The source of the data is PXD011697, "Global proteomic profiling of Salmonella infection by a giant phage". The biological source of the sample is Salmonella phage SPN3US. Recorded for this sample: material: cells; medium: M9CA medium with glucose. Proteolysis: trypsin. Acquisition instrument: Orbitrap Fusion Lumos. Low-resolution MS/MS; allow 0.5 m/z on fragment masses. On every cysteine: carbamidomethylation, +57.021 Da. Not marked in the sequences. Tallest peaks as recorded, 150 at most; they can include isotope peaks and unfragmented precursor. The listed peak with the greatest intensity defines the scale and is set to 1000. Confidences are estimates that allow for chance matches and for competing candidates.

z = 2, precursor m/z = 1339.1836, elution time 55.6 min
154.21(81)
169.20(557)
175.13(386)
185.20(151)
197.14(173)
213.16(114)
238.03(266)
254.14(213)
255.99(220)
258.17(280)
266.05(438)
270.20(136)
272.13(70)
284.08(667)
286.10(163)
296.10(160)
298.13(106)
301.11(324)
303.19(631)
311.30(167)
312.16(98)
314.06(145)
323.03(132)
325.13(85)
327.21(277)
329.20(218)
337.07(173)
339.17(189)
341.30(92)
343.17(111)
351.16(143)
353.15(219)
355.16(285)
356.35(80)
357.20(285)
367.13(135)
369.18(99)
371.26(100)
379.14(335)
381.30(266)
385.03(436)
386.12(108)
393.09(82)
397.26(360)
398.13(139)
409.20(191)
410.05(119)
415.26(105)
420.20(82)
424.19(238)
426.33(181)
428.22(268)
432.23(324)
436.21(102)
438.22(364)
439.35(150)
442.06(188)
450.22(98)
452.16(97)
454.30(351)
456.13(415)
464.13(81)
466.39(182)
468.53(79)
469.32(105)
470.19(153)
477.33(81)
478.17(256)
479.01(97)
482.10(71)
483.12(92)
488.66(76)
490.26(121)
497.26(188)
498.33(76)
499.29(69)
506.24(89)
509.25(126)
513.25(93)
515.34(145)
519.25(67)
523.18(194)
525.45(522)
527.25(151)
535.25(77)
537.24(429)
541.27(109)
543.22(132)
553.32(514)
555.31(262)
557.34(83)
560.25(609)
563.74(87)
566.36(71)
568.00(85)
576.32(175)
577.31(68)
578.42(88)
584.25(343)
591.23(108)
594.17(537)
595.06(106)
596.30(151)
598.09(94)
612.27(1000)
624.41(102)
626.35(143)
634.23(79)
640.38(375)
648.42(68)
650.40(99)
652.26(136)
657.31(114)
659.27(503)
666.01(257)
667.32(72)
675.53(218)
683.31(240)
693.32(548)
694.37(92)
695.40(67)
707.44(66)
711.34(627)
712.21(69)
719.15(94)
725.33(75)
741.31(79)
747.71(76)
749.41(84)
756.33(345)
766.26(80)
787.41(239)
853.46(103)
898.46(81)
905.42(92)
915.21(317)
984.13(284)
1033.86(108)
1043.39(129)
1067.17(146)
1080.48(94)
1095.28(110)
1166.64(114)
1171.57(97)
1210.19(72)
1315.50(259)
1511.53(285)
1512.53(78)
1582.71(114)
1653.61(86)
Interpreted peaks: 175.13 -> y1 +R; 303.19 -> y2 +Q; 432.23 -> y3 +E; 560.25 -> y4 +Q; 659.27 -> y5 +V; 787.41 -> y6 +Q; 1043.39 -> y8 +QQ; 1171.57 -> y9 +Q; 1315.50 -> y11 +GS; 756.33 -> y13(2+) +PV; 1582.71 -> y14 +A; 984.13 -> y18(2+); 255.99 -> b3 +ASP; 355.16 -> b4 +V; 442.06 -> b5 +S; 555.31 -> b6 +L; 612.27 -> b7 +G; 711.34 -> b8 +V; 1166.64 -> b13; 286.10 -> y2-NH3; 543.22 -> y4-NH3; 238.03 -> b3-H2O; 337.07 -> b4-H2O; 424.19 -> b5-H2O; 537.24 -> b6-H2O; 693.32 -> b8-H2O; 327.21 -> a4; 527.25 -> a6; 683.31 -> a8; 356.35 -> b4+i; 694.37 -> b8-H2O+i; 712.21 -> b8+i
Putative peptide: ASPVSLGVPSEAAPVGSQQQQVQEQR - 99%
Calculated monoisotopic mass: 2676.3467 Da | Precursor mass error: +2.2 ppm | Bonds covered: 17 of 25 | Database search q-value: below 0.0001 | Stretches of unproven order: A1-P3, P9-A12, P14-V15, G16-S17